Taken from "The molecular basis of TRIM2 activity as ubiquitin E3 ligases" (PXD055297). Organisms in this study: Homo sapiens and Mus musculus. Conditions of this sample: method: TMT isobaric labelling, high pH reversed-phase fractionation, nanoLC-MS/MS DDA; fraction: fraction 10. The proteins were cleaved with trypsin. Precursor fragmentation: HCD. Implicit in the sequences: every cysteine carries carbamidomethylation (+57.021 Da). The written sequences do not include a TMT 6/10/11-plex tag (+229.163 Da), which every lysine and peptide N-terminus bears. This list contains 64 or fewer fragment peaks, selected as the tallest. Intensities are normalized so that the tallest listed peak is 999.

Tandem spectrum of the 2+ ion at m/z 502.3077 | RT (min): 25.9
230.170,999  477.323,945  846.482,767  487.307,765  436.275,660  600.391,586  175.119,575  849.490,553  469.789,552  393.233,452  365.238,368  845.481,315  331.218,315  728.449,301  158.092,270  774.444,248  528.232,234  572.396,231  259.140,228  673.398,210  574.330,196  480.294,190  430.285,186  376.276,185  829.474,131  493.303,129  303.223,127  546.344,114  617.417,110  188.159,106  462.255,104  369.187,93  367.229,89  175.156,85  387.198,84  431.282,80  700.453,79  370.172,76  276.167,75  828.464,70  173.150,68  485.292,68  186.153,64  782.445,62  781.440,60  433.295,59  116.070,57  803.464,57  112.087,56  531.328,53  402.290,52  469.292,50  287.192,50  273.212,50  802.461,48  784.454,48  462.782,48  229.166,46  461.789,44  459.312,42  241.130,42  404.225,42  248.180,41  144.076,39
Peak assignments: 175.119 [y1 +R], 276.167 [y2 +T], 404.225 [y3 +Q], 574.330 [y5 +GL], 673.398 [y6 +V], 331.218 [b1 +T], 430.285 [b2 +V], 487.307 [b3 +G], 600.391 [b4 +L], 728.449 [b5 +Q], 158.092 [y1-NH3], 259.140 [y2-NH3], 387.198 [y3-NH3], 469.292 [b3-H2O], 303.223 [a1], 402.290 [a2], 459.312 [a3], 572.396 [a4], 700.453 [a5], 493.303 [p-H2O(2+)], 112.087 [Imm-R-NH3], 230.170 [whole tag]
Rank 1: TVGLQTR (prob. 98%)
Theoretical neutral mass: 1002.6025 Da | Mass error: -1.6 ppm | Organism: Mus musculus | Precursor neutral mass: 1002.601 Da | Order not shown by the fragments: none